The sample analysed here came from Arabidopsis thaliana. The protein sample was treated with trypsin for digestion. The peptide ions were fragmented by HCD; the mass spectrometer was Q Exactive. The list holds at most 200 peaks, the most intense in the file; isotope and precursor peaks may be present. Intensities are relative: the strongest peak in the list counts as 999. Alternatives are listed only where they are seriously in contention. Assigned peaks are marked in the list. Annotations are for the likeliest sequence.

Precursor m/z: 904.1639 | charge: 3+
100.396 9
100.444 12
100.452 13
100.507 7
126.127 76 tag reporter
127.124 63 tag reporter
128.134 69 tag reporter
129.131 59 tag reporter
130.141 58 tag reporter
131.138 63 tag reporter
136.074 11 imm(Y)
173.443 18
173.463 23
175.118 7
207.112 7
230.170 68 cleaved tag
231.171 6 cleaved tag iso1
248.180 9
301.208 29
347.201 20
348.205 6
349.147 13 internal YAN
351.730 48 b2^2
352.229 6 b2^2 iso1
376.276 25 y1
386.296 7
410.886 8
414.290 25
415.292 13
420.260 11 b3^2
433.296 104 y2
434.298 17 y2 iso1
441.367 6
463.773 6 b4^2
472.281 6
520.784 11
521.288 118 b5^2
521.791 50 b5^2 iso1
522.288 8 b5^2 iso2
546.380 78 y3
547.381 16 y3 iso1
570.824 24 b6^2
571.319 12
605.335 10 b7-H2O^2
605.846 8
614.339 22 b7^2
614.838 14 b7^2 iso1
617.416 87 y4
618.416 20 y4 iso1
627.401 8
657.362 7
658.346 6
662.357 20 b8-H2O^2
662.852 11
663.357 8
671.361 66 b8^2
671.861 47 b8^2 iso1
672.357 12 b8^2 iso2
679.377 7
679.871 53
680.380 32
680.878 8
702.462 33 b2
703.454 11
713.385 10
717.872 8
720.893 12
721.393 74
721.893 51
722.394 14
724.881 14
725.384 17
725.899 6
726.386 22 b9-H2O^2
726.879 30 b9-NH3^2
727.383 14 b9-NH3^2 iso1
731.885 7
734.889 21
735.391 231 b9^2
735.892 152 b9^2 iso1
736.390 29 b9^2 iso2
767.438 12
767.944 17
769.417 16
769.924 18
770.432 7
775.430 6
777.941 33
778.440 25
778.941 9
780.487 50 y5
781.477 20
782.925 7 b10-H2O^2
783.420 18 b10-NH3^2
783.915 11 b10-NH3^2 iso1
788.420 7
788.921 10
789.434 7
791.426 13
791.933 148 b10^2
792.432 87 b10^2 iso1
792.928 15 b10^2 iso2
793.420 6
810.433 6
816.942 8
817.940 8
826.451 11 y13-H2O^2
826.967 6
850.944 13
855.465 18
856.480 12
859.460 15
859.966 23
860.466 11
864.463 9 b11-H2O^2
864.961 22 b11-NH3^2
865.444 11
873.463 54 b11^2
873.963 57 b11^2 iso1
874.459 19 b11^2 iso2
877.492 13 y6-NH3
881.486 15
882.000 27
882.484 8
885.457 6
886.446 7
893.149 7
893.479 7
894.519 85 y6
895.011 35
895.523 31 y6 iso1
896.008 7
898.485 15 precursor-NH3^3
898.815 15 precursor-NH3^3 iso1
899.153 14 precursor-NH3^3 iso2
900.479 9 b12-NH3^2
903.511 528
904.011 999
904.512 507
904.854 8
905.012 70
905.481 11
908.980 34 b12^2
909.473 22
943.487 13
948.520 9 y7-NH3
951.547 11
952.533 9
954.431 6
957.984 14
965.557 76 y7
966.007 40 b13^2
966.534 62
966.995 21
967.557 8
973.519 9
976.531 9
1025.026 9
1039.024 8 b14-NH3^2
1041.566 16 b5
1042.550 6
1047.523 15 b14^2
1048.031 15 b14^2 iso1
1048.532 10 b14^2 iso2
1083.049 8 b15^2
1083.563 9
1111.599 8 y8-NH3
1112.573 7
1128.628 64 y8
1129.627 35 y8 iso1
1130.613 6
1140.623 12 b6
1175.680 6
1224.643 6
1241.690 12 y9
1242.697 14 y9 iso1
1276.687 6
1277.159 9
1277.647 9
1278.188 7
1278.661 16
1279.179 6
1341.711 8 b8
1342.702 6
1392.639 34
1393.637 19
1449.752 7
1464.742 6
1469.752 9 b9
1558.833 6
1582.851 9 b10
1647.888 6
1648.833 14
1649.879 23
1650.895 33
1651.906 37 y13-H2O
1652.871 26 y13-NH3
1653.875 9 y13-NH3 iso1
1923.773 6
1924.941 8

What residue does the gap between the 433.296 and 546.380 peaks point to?
A residue mass of 113.084, that of leucine or isoleucine (L/I), matches the observed gap of 113.084.

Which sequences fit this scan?
(tmt)-K(tmt)DHSDVSNQLYANYAIGK(tmt)
Certainty: very strong

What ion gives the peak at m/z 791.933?
The ion b10^2 accounts for m/z 791.933: the first 10 residues (KDHSDVSNQL), charge 2+.